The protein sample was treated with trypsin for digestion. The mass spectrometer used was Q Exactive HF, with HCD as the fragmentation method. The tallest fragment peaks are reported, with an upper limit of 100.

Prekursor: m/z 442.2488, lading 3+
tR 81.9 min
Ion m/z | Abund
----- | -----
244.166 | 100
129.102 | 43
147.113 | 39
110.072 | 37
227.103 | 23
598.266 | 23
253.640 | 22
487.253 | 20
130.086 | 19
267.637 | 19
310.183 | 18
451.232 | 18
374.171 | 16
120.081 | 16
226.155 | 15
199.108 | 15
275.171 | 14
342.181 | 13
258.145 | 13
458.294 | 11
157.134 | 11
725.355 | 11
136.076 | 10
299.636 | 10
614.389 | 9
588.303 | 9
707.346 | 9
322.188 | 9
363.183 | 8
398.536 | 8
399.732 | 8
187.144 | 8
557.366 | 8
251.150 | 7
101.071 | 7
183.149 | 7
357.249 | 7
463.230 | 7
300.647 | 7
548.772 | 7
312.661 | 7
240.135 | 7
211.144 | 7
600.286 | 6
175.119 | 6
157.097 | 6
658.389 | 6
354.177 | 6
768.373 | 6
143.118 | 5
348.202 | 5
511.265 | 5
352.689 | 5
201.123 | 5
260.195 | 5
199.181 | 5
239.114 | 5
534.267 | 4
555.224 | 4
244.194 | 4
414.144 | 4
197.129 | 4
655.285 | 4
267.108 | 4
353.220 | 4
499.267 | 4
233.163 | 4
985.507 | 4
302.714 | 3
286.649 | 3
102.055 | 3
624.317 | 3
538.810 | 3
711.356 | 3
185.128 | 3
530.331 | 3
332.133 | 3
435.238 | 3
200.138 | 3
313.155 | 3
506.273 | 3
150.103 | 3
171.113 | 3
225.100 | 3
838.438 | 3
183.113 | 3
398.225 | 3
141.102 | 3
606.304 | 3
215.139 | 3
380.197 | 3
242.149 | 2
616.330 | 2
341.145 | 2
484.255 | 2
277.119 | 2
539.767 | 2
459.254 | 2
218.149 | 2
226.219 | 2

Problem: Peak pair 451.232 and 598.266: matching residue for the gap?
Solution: Here the gap is 147.034, a match for methionine (M) with oxidation with its residue mass of 147.035.

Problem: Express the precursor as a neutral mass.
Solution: 1323.725 Da, calculated as (m/z − 1.00728) × 3.

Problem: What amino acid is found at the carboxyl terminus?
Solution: Lysine, written K.

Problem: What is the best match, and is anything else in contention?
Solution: ALHEM[Oxidation]IGVTLPK
Certainty: very strong

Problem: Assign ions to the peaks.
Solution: [(102.055, "Imm-E"), (110.072, "Imm-H"), (129.102, "y1-18"), (130.086, "y1-17"), (147.113, "y1"), (157.134, "a2"), (185.128, "b2"), (226.155, "y2-18"), (240.135, "int GVT-18"), (244.166, "y2"), (258.145, "int GVT"), (299.636, "b5^2"), (322.188, "b3"), (357.249, "y3"), (414.144, "int HEM[Oxidation]"), (451.232, "b4"), (458.294, "y4"), (534.267, "b5-64"), (557.366, "y5"), (598.266, "b5"), (614.389, "y6"), (711.356, "b6"), (768.373, "b7")]
Likely interfering peptide: IPEFIHTPDGAK [z=3] - b2 211.144, y2 218.149, y3 275.171, b4 487.253, y6 588.303, y7 725.355, y8 838.438, y9 985.507